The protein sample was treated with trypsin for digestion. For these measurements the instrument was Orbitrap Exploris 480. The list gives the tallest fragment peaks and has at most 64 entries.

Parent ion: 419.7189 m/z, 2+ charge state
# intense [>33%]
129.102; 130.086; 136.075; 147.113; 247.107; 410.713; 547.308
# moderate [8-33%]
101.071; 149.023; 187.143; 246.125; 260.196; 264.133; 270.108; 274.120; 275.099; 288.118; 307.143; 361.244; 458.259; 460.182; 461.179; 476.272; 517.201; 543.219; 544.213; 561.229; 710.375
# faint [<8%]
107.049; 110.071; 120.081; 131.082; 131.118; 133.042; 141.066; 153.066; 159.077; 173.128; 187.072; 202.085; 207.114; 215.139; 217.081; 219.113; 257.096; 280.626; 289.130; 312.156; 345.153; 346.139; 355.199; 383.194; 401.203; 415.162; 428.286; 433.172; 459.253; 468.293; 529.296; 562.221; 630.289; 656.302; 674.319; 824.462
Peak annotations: y1 +K (147.113) | y2 +I (260.196) | y3 +T (361.244) | y4 +D (476.272) | y5 +A (547.308) | y6 +Y (710.375) | y1-H2O (129.102) | y1-NH3 (130.086) | y4-H2O (458.259) | y5-H2O (529.296) | b2-H2O (274.120) | b2-NH3 (275.099) | b3-H2O (345.153) | b3-NH3 (346.139) | b4-H2O (460.182) | b5-H2O (561.229) | b6-H2O (674.319) | a1 (101.071) | a2 (264.133) | parent-H2O^2 (410.713) | internal-AD-CO (159.077) | internal-AD (187.072) | internal-TI-CO (187.143) | internal-TI (215.139) | internal-DT (217.081) | internal-ADT-H2O (270.108) | internal-ADT (288.118) | internal-ADTI (401.203) | imm(Y) (136.075)
Proposed peptides:
1) QYADTIK - 0.99
Formula: C37H59N9O13; Theoretical neutral mass: 837.4232 Da; Matched intensity: 65%; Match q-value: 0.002; Observed mass: 837.423 Da; Residues the ladder does not order: none